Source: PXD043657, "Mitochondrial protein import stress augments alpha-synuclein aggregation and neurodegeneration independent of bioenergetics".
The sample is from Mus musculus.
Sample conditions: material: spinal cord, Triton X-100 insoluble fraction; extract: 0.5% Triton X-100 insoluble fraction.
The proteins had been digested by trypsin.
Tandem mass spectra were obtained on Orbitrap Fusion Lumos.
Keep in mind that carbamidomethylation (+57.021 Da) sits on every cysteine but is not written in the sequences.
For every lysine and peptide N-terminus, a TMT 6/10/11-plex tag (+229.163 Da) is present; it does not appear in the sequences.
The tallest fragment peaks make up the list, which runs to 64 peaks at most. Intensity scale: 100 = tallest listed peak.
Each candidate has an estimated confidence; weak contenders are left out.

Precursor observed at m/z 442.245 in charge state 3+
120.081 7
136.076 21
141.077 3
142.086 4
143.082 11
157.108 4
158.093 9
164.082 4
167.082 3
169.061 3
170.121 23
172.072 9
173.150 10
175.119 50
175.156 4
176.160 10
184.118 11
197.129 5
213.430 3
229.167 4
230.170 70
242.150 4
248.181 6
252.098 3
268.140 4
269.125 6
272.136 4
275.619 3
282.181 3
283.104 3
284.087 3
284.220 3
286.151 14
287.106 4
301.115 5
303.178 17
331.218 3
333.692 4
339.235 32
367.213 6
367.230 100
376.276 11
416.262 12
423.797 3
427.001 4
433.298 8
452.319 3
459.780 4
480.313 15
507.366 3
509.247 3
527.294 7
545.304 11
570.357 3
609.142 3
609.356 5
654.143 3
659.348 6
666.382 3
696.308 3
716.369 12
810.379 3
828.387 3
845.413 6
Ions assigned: 175.119 (y1) | 303.178 (y2) | 416.262 (y3) | 545.304 (y4) | 659.348 (y5) | 716.369 (y6) | 845.413 (y7) | 367.230 (b1) | 184.118 (b1++) | 480.313 (b2) | 609.356 (b3) | 666.382 (b4) | 333.692 (b4++) | 157.108 (y1-H2O) | 158.093 (y1-NH3) | 286.151 (y2-NH3) | 527.294 (y4-H2O) | 828.387 (y7-NH3) | 339.235 (a1) | 452.319 (a2) | 172.072 (int GN) | 242.150 (int LQ) | 283.104 (int EGN-H2O) | 301.115 (int EGN) | 230.170 (cleaved tag)
Putative peptide: HLEGNELQR
Est. probability: 99%
Modifications: only the fixed ones
Cleavages seen: 8 of 8
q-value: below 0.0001
Protein's organism: Mus musculus